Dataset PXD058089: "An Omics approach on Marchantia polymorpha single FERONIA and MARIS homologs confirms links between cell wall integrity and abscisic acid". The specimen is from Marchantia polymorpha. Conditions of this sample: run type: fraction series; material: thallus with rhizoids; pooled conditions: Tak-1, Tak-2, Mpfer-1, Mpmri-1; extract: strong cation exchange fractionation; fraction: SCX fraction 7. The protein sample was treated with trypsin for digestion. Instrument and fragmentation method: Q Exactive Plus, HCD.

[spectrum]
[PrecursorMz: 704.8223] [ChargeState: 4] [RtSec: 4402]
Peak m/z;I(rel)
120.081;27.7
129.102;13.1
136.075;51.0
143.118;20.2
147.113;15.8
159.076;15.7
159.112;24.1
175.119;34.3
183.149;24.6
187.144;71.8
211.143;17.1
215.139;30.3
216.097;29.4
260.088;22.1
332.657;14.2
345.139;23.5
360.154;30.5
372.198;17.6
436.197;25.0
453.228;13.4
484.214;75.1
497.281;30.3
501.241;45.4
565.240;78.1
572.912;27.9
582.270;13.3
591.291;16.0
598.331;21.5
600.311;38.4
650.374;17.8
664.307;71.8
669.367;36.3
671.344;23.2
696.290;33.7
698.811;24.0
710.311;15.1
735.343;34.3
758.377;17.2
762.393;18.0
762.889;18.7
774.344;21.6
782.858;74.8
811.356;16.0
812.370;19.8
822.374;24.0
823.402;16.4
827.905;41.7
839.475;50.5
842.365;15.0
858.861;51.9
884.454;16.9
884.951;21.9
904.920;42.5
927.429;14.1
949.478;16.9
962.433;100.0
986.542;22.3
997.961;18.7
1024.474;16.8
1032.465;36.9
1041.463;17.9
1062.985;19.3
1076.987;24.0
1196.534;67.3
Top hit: DRPDPETNEWRPAPFDASAVENM[Oxidation]R - 99%
PTMs: oxidation on M23
Calculated mass: 2815.2620 Da
Precursor error: -0.7 ppm
Matched intensity: 50%
Bonds covered: 13 of 23
Observed mass: 2815.260 Da
Stretches of unproven order: D1-D4, P5-E6, N8-R11, P12-A13, P14-F15, N22-M23
Peak labels:
175.119: y1
436.197: y3
565.240: y4
664.307: y5
332.657: y5^2+
735.343: y6
822.374: y7
484.214: b4
710.311: b6
811.356: b7
698.811: b11^2+
782.858: b13^2+
904.920: b15^2+
962.433: b16^2+
997.961: b17^2+
1041.463: b18^2+
1076.987: b19^2+
372.198: y3-CH4SO
501.241: y4-CH4SO
600.311: y5-CH4SO
671.344: y6-CH4SO
758.377: y7-CH4SO
774.344: b13-NH3^2+
1032.465: b18-H2O^2+
345.139: int. ETN
360.154: int. PFD
120.081: immonium F